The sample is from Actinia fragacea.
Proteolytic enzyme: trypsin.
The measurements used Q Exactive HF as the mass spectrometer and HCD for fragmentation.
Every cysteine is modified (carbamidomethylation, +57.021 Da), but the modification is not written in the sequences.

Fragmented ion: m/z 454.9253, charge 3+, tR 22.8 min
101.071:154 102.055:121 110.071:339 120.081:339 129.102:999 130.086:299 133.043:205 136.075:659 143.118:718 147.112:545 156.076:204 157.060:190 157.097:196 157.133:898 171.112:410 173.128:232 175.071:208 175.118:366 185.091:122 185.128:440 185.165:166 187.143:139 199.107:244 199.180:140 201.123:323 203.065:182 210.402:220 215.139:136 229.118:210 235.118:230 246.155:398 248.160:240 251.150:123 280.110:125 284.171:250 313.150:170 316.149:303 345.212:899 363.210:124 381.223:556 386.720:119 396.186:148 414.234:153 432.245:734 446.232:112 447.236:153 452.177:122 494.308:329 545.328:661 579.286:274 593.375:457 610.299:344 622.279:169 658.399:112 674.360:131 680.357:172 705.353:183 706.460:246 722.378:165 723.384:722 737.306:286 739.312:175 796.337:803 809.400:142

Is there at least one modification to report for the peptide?
No.

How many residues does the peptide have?
Peptide length = 12 residues.

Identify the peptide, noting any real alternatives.
  YKPTNTLLSPTK (99%)

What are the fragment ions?
129.102: y1-H2O
130.086: y1-NH3
136.075: imm Y
147.112: y1
248.160: y2
313.150: internal PTN
345.212: y3
414.234: y4-H2O
432.245: y4
545.328: y5
705.353: b6

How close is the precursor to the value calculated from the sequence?
The calculated value is m/z 454.9258, and the resulting error is -1.0 ppm.

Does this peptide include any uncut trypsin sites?
The peptide contains none.

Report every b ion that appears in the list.
b6.

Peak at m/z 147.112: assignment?
Peak at m/z 147.112, assigned y1: the last residue (K), charge 1+.